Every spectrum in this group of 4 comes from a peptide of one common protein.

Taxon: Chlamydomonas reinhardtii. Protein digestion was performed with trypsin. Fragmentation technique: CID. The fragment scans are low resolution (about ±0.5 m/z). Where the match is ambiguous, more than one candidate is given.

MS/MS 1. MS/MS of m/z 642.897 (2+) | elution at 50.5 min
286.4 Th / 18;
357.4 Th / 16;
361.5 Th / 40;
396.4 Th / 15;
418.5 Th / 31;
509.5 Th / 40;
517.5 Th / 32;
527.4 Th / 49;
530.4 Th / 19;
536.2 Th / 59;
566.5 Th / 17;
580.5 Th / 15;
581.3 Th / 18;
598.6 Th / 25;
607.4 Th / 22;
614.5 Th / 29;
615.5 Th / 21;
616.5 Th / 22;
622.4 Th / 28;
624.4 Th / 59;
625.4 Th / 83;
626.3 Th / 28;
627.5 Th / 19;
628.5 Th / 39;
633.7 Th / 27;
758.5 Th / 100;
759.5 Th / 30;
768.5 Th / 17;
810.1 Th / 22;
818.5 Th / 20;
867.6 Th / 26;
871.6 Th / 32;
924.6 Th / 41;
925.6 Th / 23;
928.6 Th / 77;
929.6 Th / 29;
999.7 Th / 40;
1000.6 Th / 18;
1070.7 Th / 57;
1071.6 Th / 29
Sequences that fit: {"TLAAGLIQVGTLK": 0.99}
Fragment annotation:
- 361.5: y3
- 418.5: y4
- 517.5: y5
- 758.5: y7
- 871.6: y8
- 928.6: y9
- 999.7: y10
- 1070.7: y11
- 536.2: y11^2
- 527.4: b6
- 768.5: b8
- 867.6: b9
- 924.6: b10
- 622.4: b7-H2O
- 759.5: y7 isotope
- 925.6: b10 isotope
- 929.6: y9 isotope
- 1000.6: y10 isotope
- 1071.6: y11 isotope

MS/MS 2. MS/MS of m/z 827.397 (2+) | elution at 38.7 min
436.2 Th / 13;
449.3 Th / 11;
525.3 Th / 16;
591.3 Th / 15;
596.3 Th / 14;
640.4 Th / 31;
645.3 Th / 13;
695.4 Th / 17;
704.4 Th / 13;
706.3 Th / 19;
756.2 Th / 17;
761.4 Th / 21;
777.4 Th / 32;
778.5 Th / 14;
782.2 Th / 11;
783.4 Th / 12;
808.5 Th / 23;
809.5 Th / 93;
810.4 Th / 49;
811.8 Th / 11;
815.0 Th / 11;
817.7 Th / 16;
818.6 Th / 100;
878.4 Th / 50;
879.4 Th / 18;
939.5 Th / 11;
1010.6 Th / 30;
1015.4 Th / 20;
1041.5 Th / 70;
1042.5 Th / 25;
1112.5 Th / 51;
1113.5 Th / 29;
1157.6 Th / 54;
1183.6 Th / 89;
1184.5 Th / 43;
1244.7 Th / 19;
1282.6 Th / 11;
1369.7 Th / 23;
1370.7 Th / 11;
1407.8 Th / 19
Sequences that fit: {"QGVSVAAYTADAAAAC(+57.02)K": 0.99}
Fragment annotation:
- 449.3: y4
- 591.3: y6
- 706.3: y7
- 777.4: y8
- 878.4: y9
- 1041.5: y10
- 1112.5: y11
- 1183.6: y12
- 1282.6: y13
- 1369.7: y14
- 525.3: b6-NH3
- 596.3: b7-NH3
- 818.6: parent-H2O^2
- 778.5: y8 isotope
- 879.4: y9 isotope
- 1042.5: y10 isotope
- 1113.5: y11 isotope
- 1184.5: y12 isotope
- 1370.7: y14 isotope

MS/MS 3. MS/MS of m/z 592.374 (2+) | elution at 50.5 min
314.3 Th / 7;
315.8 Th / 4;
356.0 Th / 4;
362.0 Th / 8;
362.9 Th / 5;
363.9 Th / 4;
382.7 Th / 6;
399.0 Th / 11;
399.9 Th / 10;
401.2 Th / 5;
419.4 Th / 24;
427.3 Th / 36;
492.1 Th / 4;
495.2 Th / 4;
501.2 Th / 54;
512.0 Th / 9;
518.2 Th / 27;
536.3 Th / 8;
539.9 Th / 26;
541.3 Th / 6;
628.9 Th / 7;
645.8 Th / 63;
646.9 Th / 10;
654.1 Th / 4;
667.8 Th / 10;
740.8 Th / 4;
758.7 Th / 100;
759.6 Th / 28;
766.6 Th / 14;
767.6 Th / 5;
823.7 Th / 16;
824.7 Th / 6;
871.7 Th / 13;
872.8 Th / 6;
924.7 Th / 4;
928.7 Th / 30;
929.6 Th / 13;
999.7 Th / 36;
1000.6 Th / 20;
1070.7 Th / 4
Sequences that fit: {"LAAGLIQVGTLK": 0.99}
Fragment annotation:
- 645.8: y6
- 758.7: y7
- 871.7: y8
- 928.7: y9
- 999.7: y10
- 1070.7: y11
- 536.3: y11^2
- 667.8: b7
- 766.6: b8
- 823.7: b9
- 924.7: b10
- 314.3: y6-H2O^2
- 740.8: y7-H2O
- 646.9: y6 isotope
- 759.6: y7 isotope
- 767.6: b8 isotope
- 824.7: b9 isotope
- 872.8: y8 isotope
- 929.6: y9 isotope
- 1000.6: y10 isotope

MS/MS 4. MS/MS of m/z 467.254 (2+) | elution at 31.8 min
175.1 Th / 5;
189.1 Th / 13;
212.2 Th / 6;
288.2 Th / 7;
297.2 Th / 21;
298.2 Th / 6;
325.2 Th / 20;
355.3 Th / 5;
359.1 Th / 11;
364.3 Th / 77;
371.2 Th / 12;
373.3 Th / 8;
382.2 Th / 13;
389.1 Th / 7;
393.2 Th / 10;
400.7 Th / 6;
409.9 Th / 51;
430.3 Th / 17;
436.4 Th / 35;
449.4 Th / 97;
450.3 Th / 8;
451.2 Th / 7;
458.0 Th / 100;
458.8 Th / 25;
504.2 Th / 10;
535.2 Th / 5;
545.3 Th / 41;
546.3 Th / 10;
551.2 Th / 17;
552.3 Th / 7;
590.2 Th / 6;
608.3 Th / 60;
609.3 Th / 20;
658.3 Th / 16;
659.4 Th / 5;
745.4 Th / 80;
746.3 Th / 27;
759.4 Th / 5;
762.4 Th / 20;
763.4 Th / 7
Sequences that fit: {"TSSLDAAIR": 0.99}
Fragment annotation:
- 175.1: y1
- 288.2: y2
- 359.1: y3
- 430.3: y4
- 545.3: y5
- 658.3: y6
- 745.4: y7
- 373.3: y7^2
- 189.1: b2
- 389.1: b4
- 504.2: b5
- 759.4: b8
- 371.2: b4-H2O
- 458.0: parent-H2O^2
- 546.3: y5 isotope
- 659.4: y6 isotope
- 746.3: y7 isotope

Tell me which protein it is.
Fe-assimilating protein 1 (h43, Q9LD42).

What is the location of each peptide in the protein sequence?
TSSLDAAIR (106-114), TLAAGLIQVGTLK (123-135), LAAGLIQVGTLK (124-135), QGVSVAAYTADAAAACK (254-270).

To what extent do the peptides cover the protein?
Of the 362 residues in the protein, the peptides cover 39, or 11%.